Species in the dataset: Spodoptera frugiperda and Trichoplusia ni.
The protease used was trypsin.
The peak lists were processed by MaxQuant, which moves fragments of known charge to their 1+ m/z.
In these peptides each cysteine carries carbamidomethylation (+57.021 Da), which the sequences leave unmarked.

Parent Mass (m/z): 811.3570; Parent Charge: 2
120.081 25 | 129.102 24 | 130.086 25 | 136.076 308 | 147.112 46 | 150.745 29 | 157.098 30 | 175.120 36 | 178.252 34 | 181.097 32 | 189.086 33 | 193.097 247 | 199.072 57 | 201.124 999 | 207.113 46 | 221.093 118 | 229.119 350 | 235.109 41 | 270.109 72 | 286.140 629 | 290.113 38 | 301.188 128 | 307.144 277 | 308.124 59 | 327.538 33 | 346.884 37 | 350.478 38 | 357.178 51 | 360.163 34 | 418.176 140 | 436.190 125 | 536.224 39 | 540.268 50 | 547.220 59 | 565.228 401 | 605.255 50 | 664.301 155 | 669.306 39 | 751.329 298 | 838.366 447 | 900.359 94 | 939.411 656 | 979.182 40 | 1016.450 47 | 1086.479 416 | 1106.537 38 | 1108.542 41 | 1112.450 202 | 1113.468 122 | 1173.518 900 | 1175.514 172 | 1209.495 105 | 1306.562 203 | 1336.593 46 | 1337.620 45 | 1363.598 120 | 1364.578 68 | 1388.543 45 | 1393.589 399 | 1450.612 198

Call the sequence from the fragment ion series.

The precursor m/z of 811.3570 at charge 2+ translates to a neutral mass of 1620.699 Da.

Reading from the C-terminal end, the y series starts at water plus a proton (19.018):
y1 147.112: +128.094 = K
y2 307.144: +160.032 = C(+57.02)
y3 436.190: +129.046 = E
y4 565.228: +129.038 = E
y5 664.301: +99.073 = V
y6 751.329: +87.028 = S
y7 838.366: +87.037 = S
y8 939.411: +101.045 = T
y9 1086.479: +147.068 = F
y10 1173.518: +87.039 = S
y11 1336.593: +163.075 = Y
Whole peptide (MH+) minus the last y ion: 285.11 = an unassigned stretch

b series, N-terminal end first, starting from the mass of a proton (1.007):
b2 229.119: +228.112 = a gap that fits D + L/I, or E + V, or M + P (order open)
b3 286.140: +57.021 = G

So far the sequence reads [gap 228.112]GYSFTSSVEECK, with masses in place of the unread parts.

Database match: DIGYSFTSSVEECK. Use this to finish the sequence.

228.112 = DI (calculated 228.111)
Its calculated mass is 1620.698 Da, and the precursor gives 1620.699.

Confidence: almost certain
Peaks accounted for: 201.12 [a(2)]; 1173.52 [y(10)]; 939.41 [y(8)]; 286.14 [b(3)]; 838.37 [y(7)]; 1086.48 [y(9)]; 565.23 [y(4)]; 1393.59 [y(12)]; 229.12 [b(2)]; 136.08 [Imm-Y]; 751.33 [y(6)]; 307.14 [y(2)]; 193.10 [int(GY-CO)]; 664.30 [y(5)]; 418.18 [y(3)-H2O]; 436.19 [y(3)]; 221.09 [int(GY)]; 547.22 [y(4)-H2O]; 308.12 [int(GYS)]; 147.11 [y(1)]; 1336.59 [y(11)]; 207.11 [int(SF-CO)]; 235.11 [int(SF)]; 290.11 [y(2)-NH3]; 189.09 [int(TS)]; 120.08 [Imm-F]; 130.09 [y(1)-NH3]; 129.10 [y(1)-H2O]